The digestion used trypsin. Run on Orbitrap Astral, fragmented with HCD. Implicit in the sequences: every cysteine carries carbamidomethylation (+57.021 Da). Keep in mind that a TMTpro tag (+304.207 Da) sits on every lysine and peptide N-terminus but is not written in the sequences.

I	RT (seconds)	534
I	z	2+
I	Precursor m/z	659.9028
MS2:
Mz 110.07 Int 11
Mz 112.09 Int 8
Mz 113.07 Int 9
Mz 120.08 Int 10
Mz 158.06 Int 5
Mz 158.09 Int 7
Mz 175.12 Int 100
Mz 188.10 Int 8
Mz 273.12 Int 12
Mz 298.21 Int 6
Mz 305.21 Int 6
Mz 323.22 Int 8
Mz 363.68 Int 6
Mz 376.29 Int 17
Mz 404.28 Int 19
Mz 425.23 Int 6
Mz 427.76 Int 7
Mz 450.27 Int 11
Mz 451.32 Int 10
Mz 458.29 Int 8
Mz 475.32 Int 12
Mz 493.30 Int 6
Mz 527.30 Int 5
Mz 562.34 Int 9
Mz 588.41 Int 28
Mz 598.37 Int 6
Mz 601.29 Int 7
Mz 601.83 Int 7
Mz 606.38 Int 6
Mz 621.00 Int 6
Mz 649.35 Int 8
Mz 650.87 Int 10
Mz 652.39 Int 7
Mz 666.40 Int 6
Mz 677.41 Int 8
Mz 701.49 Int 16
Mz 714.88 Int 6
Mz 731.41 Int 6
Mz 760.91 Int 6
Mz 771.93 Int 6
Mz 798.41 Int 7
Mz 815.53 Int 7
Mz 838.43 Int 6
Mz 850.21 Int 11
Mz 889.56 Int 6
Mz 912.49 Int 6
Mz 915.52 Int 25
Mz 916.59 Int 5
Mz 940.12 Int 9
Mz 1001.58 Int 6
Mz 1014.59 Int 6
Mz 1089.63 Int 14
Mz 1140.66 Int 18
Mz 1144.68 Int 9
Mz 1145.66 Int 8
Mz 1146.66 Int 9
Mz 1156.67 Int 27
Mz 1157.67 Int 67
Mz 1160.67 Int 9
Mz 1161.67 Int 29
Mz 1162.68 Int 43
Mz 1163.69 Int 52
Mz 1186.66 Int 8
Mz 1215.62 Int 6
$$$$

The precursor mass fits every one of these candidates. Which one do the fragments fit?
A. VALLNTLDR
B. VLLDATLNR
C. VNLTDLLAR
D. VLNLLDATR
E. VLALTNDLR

Choice A (VALLNTLDR).

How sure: 99%
Assignments:
m/z 175.12: y1
m/z 731.41: y6
m/z 915.52: y8
m/z 404.28: b1
m/z 475.32: b2
m/z 588.41: b3
m/z 701.49: b4
m/z 815.53: b5
m/z 916.59: b6
m/z 1144.68: b8
m/z 158.09: y1-NH3
m/z 273.12: y2-NH3
m/z 601.29: y5-NH3
m/z 376.29: a1
m/z 298.21: int ALL
m/z 112.09: immonium R-NH3
m/z 305.21: intact tag